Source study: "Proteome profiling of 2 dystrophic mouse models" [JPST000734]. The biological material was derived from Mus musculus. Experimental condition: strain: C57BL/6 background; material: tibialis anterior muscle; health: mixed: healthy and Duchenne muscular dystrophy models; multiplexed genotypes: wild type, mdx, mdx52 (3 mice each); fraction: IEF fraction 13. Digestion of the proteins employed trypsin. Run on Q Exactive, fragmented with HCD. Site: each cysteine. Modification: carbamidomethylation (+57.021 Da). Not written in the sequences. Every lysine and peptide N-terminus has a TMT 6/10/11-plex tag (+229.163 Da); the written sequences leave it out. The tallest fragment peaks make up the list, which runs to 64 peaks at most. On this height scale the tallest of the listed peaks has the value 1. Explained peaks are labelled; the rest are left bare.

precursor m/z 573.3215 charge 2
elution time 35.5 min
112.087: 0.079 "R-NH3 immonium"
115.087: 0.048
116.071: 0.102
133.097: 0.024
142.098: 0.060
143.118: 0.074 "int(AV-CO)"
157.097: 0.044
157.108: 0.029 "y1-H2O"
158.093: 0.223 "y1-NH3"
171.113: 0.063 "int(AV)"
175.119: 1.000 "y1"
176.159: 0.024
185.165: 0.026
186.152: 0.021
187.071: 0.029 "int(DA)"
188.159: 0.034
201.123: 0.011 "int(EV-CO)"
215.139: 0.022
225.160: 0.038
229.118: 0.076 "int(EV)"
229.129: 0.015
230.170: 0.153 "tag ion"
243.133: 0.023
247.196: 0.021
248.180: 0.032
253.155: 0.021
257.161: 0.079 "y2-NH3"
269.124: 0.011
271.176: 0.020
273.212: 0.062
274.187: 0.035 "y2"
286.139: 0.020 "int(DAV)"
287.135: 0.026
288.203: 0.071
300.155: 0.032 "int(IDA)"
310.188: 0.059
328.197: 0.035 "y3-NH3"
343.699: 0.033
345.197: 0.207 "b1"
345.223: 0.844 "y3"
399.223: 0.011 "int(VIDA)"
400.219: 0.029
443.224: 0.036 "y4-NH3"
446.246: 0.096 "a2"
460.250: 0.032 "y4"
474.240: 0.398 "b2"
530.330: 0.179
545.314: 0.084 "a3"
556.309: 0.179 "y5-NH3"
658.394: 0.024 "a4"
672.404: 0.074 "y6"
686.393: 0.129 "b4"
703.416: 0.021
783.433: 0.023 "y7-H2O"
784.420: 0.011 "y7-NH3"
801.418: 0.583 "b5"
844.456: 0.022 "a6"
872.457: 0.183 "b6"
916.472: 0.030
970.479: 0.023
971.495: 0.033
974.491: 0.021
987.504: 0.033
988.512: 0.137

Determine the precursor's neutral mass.
1144.628 Da, found by subtracting 1.00728 from the m/z and multiplying the difference by 2.

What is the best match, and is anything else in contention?
#1 DEVIDAVR 0.99

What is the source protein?
Collagen alpha-1(XIV) chain (Col14a1, Q80X19), residues 220 to 227.

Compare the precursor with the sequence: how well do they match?
The theoretical m/z is 573.3218, which gives an error of -0.6 ppm.

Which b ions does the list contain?
b1, b2, b4, b5 and b6.

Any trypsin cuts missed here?
Zero.